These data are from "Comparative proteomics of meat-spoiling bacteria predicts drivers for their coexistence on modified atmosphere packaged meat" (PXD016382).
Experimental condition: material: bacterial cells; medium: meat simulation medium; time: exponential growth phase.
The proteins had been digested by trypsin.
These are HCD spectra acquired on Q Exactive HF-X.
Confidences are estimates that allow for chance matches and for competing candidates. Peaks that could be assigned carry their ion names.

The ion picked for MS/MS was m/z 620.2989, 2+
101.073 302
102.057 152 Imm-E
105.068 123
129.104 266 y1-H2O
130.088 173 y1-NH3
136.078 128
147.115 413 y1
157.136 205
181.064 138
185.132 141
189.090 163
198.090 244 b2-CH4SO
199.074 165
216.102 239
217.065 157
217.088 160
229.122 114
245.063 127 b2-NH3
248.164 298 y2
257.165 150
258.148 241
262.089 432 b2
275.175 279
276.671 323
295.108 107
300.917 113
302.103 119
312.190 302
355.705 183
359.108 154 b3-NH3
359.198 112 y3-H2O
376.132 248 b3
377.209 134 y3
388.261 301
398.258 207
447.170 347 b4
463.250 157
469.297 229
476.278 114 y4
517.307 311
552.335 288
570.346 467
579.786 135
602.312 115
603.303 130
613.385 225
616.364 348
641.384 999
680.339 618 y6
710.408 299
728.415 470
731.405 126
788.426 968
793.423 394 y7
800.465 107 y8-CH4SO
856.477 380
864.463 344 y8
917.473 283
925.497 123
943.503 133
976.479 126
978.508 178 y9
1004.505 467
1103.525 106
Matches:
1. M(+15.99)NNALGM(+15.99)VETK | very strong
Calculated mass: 1238.5635 Da
Precursor error: +15.9 ppm
Intensity explained: 30%
Cleavages seen: 8 of 10
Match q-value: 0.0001
Organism: Brochothrix thermosphacta
Probable co-eluting peptide: RIQATASQSEGDVELQK/3 at m/z 620.66, with y2 275.175; y3 388.261; b3 398.258; b4 469.297; y4 517.307; b5 570.346; b6 641.384; b7 728.415; y6 731.405; y7 788.426; b8 856.477; y8 917.473; b9 943.503; y9 1004.505